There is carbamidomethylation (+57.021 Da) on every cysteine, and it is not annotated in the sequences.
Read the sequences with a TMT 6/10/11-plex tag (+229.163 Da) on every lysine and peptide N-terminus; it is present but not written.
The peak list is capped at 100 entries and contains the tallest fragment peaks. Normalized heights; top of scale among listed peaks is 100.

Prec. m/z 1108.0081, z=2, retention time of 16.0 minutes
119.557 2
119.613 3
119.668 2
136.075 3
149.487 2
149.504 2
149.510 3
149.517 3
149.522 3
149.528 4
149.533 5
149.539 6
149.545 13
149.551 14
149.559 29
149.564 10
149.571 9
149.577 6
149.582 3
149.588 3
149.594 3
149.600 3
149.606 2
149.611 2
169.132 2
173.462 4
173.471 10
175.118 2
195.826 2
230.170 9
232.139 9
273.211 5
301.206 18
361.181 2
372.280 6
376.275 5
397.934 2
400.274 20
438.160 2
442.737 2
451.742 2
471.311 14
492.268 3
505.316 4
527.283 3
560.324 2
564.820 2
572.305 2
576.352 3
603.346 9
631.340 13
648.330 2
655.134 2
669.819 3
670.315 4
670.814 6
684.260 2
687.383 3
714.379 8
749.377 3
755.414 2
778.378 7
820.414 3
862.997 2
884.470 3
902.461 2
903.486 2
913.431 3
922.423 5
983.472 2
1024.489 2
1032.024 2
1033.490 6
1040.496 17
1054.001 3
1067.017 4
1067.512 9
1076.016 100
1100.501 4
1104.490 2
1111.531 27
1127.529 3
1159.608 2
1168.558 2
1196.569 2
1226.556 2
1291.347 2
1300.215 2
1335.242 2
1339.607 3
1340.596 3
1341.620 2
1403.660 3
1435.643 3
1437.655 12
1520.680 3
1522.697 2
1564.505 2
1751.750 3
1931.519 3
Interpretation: AVACM(+15.99)PNDAGYATSSIEGR
Probability: 90%
Mods: oxidation on M5
Chemical formula: C88[13C]4H148N25[15N]O33S2
Monoisotopic mass: 2214.0248 Da
Mass error: -10.5 ppm
Matched intensity: 51%
Bonds covered: 16 of 18
From protein: Uncharacterized protein (CTHT_0034550, G0S6D7)
Taxon: Chaetomium thermophilum
Neutral mass: 2214.002 Da
Ion assignments: [(136.075, "Y immonium"), (175.118, "y1"), (230.170, "tag ion"), (232.139, "y2"), (273.211, "a1"), (301.206, "b1"), (361.181, "y3"), (372.280, "a2"), (400.274, "b2"), (471.311, "b3"), (603.346, "a4"), (631.340, "b4"), (648.330, "y6"), (714.379, "b5-CH4SO"), (749.377, "y7"), (778.378, "b5"), (820.414, "y8"), (983.472, "y9"), (1040.496, "y10"), (1076.016, "p-CH4SO^2+"), (1104.490, "b8"), (1111.531, "y11"), (1168.558, "b10-CH4SO"), (1226.556, "y12"), (1340.596, "y13"), (1437.655, "y14"), (1751.750, "y17-CH4SO")]

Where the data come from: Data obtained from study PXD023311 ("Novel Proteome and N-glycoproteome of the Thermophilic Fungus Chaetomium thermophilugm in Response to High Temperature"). The sample was obtained from Thermochaetoides thermophila. Sample details: strain: CGMCC 3.17990; material: mycelium; medium: CCM medium; time: 3 days growth; temperature: 30, 50 and 55 °C mixed in one TMT set; fraction: 14. Protease used: trypsin. Instrument: Q Exactive Plus; fragmentation: HCD.